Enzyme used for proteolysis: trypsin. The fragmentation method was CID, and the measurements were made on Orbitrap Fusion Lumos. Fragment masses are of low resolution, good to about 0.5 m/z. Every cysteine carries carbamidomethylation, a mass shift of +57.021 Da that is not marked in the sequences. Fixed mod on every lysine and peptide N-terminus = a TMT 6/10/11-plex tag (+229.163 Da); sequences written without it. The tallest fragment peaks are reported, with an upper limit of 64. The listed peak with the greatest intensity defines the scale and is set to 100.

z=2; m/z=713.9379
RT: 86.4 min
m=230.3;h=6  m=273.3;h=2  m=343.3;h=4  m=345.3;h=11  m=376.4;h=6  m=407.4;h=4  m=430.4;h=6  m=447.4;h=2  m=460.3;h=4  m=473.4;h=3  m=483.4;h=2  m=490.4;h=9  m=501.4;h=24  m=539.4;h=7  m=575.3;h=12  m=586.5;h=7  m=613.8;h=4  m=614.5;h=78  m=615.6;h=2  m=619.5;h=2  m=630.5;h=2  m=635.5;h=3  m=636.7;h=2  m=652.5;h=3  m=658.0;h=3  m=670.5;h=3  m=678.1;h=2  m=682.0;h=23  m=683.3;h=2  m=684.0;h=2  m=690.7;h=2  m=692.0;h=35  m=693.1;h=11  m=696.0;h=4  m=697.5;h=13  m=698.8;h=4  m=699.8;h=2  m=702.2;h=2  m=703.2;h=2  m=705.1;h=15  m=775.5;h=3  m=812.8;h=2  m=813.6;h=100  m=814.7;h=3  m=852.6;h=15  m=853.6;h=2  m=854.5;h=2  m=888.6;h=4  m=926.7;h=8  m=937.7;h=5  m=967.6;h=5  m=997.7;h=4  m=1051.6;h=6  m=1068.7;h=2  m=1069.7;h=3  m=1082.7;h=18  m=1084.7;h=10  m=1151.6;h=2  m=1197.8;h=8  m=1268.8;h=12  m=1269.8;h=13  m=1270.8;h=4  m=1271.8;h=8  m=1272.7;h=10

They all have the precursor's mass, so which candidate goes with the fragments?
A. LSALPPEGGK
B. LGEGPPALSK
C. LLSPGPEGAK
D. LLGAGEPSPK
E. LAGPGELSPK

Option A.

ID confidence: 0.99
Peaks accounted for:
  343.3 b1
  376.4 y1
  407.4 y6(2+)
  430.4 b2
  483.4 b3-H2O
  490.4 y3
  501.4 b3
  586.5 a4
  614.5 b4
  615.6 b4+i
  619.5 y4
  705.1 p-H2O(2+)
  813.6 y6
  814.7 y6+i
  926.7 y7
  937.7 b7
  997.7 y8
  1051.6 b9
  1084.7 y9